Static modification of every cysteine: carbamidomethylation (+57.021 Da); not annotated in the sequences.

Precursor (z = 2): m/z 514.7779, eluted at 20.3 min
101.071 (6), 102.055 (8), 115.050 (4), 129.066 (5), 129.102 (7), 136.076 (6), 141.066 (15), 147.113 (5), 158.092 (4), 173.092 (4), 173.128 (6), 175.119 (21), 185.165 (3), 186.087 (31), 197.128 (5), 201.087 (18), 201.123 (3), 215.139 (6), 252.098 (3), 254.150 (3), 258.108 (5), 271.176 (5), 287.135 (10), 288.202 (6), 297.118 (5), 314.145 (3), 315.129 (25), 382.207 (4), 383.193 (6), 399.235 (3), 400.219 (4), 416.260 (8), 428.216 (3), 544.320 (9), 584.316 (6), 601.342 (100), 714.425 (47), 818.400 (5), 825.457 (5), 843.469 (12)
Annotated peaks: Imm-Q 101.071; Imm-E 102.055; b2 115.050; int(GA) 129.066; a3 158.092; int(AE-CO) 173.092; y1 175.119; b3 186.087; int(AE) 201.087; int(GAE) 258.108; y2-NH3 271.176; a4 287.135; y2 288.202; b4-H2O 297.118; int(GQQ) 314.145; b4 315.129; y3-NH3 399.235; a5 400.219; y3 416.260; b5 428.216; y4 544.320; y5-NH3 584.316; y5 601.342; y6 714.425; y7-H2O 825.457; y7 843.469
Proposed sequence: GGAEIGQQIR
Confidence: 99%
Chemical formula: C42H73N15O15; From protein: ATP-dependent RNA helicase DDX3X (Ddx3x, Q62167); Position in protein: 302-311; Measured neutral mass: 1027.541 Da

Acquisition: Species: Mus musculus. The study looks for ubiquitination-system proteins that bind MeCP2 as mouse fibroblasts re-enter the cell cycle. Cells were serum-starved for 36 hours, then stimulated with serum for 3 or 9 hours, and MeCP2 was immunoprecipitated, with IgG as the negative control, before mass spectrometry. Experimental condition: strain: NIH3T3; material: cells; time: 9 hours. Protein cleavage by trypsin. Source instrument: Q Exactive.